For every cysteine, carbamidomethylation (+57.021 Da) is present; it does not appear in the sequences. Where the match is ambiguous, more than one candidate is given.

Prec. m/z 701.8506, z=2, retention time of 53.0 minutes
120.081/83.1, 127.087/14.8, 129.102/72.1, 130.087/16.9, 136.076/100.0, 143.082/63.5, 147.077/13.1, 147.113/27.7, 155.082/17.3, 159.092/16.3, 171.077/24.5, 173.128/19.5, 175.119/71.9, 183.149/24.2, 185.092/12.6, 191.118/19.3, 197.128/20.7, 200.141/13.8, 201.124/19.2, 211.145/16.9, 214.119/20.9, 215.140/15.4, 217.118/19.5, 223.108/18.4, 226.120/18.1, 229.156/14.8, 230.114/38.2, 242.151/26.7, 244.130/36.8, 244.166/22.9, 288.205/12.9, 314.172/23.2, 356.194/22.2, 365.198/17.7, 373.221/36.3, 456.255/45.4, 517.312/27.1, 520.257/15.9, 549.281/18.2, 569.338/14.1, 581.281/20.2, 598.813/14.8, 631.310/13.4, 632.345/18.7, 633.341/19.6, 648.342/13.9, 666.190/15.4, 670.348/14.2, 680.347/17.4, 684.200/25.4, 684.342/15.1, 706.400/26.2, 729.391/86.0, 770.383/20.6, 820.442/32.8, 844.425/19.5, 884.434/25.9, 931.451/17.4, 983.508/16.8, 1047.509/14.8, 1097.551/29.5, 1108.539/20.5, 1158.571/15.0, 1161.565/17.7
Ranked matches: {"[Carbamyl]-VVNYNHLM[Oxidation]PTR": "90%"}
Chemical formula: C60H95N19O18S
Theoretical neutral mass: 1401.6823 Da
Backbone bonds with an ion: 8 of 10
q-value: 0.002
Observed mass: 1401.687 Da
Stretches of unproven order: N5-H6, P9-T10
What each peak is:
120.081/83.1 "none", 127.087/14.8 "none", 129.102/72.1 "none", 130.087/16.9 "none", 136.076/100.0 "immonium Y", 143.082/63.5 "b1", 147.077/13.1 "none", 147.113/27.7 "none", 155.082/17.3 "none", 159.092/16.3 "none", 171.077/24.5 "none", 173.128/19.5 "none", 175.119/71.9 "y1", 183.149/24.2 "none", 185.092/12.6 "none", 191.118/19.3 "none", 197.128/20.7 "none", 200.141/13.8 "none", 201.124/19.2 "none", 211.145/16.9 "none", 214.119/20.9 "none", 215.140/15.4 "none", 217.118/19.5 "none", 223.108/18.4 "none", 226.120/18.1 "none", 229.156/14.8 "none", 230.114/38.2 "none", 242.151/26.7 "b2", 244.130/36.8 "none", 244.166/22.9 "none", 288.205/12.9 "none", 314.172/23.2 "none", 356.194/22.2 "b3", 365.198/17.7 "none", 373.221/36.3 "y3", 456.255/45.4 "y4-CH4SO", 517.312/27.1 "none", 520.257/15.9 "y4", 549.281/18.2 "y9-CH4SO²⁺", 569.338/14.1 "y5-CH4SO", 581.281/20.2 "y9²⁺", 598.813/14.8 "none", 631.310/13.4 "none", 632.345/18.7 "none", 633.341/19.6 "y5", 648.342/13.9 "none", 666.190/15.4 "none", 670.348/14.2 "none", 680.347/17.4 "none", 684.200/25.4 "none", 684.342/15.1 "none", 706.400/26.2 "y6-CH4SO", 729.391/86.0 "none", 770.383/20.6 "none", 820.442/32.8 "y7-CH4SO", 844.425/19.5 "none", 884.434/25.9 "y7", 931.451/17.4 "none", 983.508/16.8 "y8-CH4SO", 1047.509/14.8 "y8", 1097.551/29.5 "y9-CH4SO", 1108.539/20.5 "none", 1158.571/15.0 "none", 1161.565/17.7 "y9"

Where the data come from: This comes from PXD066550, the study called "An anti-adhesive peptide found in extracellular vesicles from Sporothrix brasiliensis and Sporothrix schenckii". Organism: Sporothrix sp. Digestion of the proteins employed trypsin. Mass spectrometer: Orbitrap Exploris 480. Fragmentation method: HCD.